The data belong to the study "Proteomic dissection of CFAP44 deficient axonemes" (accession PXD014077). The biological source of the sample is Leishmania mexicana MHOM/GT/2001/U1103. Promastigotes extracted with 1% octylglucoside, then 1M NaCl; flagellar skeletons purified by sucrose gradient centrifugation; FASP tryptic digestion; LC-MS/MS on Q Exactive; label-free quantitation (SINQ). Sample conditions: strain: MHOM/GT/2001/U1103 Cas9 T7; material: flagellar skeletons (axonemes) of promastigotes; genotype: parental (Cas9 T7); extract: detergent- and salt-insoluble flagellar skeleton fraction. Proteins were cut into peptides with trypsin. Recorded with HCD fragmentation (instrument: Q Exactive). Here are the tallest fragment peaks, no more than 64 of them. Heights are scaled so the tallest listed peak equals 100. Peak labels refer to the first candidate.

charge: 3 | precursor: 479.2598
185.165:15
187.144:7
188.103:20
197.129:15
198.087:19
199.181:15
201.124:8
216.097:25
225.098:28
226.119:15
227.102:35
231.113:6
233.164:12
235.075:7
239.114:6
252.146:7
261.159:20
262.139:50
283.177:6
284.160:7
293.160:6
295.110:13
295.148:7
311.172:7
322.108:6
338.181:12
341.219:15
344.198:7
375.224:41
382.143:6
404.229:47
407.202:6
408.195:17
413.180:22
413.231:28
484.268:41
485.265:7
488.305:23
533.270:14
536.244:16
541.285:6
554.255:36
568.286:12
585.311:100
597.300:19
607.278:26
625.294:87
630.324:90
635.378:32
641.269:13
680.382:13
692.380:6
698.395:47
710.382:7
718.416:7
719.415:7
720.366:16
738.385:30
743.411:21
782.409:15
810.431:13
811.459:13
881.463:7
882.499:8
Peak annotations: 413.231 is y3 +THR, 484.268 is y4 +A, 585.311 is y5 +T, 293.160 is y5^2, 698.395 is y6 +L, 882.499 is y8 +AL, 225.098 is b2 +HS, 338.181 is b3 +L, 554.255 is b5 +SE, 625.294 is b6 +A, 738.385 is b7 +L, 295.148 is y2-17, 568.286 is y5-17, 680.382 is y6-18, 541.285 is y10-17^2, 407.202 is b4-18, 536.244 is b5-18, 607.278 is b6-18, 720.366 is b7-18, 597.300 is a6, 710.382 is a7, 201.124 is int. SL, 239.114 is int. TH
Candidates, best first:
1. HSLSEALLTATHR [almost certain]
Elemental formula: C61H102N20O20
Matched intensity: 44%
Protein match: Calponin-homology (CH) domain-containing protein (LMXM_19_0560, E9AS07)
Organism: Leishmania mexicana
Neutral mass: 1434.758 Da
Stretches of unproven order: H1-S2, S4-E5, T11-R13
Probable co-eluting peptide: NTLPEWAK/2 at m/z 479.75, with 216.097 is b2, 404.229 is y3, 533.270 is y4, 630.324 is y5, 743.411 is y6